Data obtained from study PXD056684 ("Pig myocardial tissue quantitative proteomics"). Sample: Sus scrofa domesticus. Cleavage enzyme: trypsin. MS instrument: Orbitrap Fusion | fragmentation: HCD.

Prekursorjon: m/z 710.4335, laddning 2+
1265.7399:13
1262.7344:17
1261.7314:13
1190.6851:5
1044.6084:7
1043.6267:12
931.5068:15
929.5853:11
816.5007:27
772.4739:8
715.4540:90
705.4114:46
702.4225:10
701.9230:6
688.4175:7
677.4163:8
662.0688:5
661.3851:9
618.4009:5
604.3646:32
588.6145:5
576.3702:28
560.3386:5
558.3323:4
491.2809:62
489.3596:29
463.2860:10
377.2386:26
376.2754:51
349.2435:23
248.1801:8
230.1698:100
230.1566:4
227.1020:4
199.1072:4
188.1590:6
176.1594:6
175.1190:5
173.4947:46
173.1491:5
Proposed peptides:
1. (+229.16)-FNITPEIK(+229.16) | 0.99
PTMs: a TMT 6/10/11-plex tag on the N-terminus and a TMT 6/10/11-plex tag on K8
Chemical formula: C61[13C]8H112N12[15N]2O17
Calculated mass: 1418.8539 Da
Error: -1.0 ppm
Share of listed intensity explained: 77%
Bonds covered: 7 of 7
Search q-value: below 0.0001
Observed mass: 1418.852 Da
Order not shown by the fragments: none
What each peak is: 199.1072 (int TP), 227.1020 (int PE), 230.1698 (tag ion), 349.2435 (a1), 376.2754 (y1), 377.2386 (b1), 463.2860 (a2), 489.3596 (y2), 491.2809 (b2), 576.3702 (a3), 604.3646 (b3), 618.4009 (y3), 677.4163 (a4), 701.9230 (precursor-NH3 2+), 702.4225 (precursor-NH3 2+ 13C), 705.4114 (b4), 715.4540 (y4), 816.5007 (y5), 929.5853 (y6), 931.5068 (b6), 1043.6267 (y7)